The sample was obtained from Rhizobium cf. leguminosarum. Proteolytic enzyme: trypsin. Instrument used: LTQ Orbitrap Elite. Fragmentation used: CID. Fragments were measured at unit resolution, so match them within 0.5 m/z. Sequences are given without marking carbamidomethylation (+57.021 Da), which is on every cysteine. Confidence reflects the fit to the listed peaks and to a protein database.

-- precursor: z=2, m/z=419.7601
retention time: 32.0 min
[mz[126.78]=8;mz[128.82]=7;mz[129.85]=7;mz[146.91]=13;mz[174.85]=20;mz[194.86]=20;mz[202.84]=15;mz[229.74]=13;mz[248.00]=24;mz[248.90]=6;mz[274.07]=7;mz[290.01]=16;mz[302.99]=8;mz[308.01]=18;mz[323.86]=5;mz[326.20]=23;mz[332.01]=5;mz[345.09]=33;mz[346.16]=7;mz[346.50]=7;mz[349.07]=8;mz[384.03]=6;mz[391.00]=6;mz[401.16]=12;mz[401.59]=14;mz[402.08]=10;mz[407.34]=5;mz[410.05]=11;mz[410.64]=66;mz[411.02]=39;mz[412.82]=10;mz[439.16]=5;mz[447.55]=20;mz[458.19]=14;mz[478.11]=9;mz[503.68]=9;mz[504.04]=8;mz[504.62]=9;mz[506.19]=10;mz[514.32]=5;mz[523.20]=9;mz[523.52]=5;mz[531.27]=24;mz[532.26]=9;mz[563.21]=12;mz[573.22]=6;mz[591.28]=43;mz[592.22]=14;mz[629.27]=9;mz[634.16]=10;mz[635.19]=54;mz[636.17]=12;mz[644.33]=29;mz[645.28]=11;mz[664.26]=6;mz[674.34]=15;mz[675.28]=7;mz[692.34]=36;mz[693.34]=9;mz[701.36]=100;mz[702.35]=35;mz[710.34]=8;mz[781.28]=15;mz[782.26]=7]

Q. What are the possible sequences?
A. HGILGLTK - very high

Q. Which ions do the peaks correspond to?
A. 701.36 is y7; 410.64 is p-H2O 2+; 591.28 is b6; 692.34 is b7; 702.35 is y7 13C; 644.33 is y6; 248.00 is y2; 531.27 is y5; 194.86 is b2; 308.01 is b3; 290.01 is b3-H2O; 674.34 is b7-H2O; 592.22 is b6 13C; 146.91 is y1; 401.16 is y4-NH3; 645.28 is y6 13C; 478.11 is b5; 693.34 is b7 13C; 532.26 is y5 13C; 675.28 is b7-H2O 13C; 573.22 is b6-H2O; 664.26 is a7; 514.32 is y5-NH3